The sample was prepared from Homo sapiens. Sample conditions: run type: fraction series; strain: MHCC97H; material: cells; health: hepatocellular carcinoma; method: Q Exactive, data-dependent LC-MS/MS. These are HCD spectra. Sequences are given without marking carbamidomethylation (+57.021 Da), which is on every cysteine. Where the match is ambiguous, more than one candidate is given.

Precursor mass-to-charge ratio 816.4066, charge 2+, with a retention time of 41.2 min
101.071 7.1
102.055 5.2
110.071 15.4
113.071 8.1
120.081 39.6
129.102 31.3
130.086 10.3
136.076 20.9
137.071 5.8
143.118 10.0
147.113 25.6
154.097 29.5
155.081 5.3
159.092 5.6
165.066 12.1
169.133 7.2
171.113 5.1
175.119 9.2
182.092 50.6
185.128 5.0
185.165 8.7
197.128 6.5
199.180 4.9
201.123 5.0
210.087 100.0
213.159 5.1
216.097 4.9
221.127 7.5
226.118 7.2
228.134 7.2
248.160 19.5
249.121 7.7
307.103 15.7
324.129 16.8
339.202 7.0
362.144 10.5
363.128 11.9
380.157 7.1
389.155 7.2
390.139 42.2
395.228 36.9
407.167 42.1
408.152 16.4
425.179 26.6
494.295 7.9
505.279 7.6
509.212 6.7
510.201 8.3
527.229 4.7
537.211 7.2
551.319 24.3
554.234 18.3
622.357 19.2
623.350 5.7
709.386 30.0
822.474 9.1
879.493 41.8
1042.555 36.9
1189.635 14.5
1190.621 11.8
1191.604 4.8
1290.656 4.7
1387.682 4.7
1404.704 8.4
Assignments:
210.087  b2-H2O
879.493  y9
120.081  F immonium
1042.555  y10
395.228  y3
129.102  y1-H2O
709.386  y7
425.179  b4-H2O
147.113  y1
551.319  y5
136.076  Y immonium
248.160  y2
622.357  y6
324.129  b3-H2O
1189.635  y11
130.086  y1-NH3
143.118  int GL-CO
822.474  y8
1404.704  y13
494.295  y4
249.121  int TF
221.127  int TF-CO
228.134  int AGV
171.113  int GL
201.123  int LS
216.097  int NT
1387.682  y13-NH3
1290.656  y12
Best hit: (ac)-ANNTFYGLSAGVFTK (prob. 99%)
PTMs: acetylation on the N-terminus; Chemical formula: C75H110N18O23; Theoretical neutral mass: 1630.7991 Da; Precursor error: -0.3 ppm; Intensity explained: 57%; Bonds covered: 13 of 14; Protein: Aldehyde dehydrogenase 1A1 (ALDH1A1, P00352); Neutral mass: 1630.799 Da; Residues the ladder does not order: A1-N2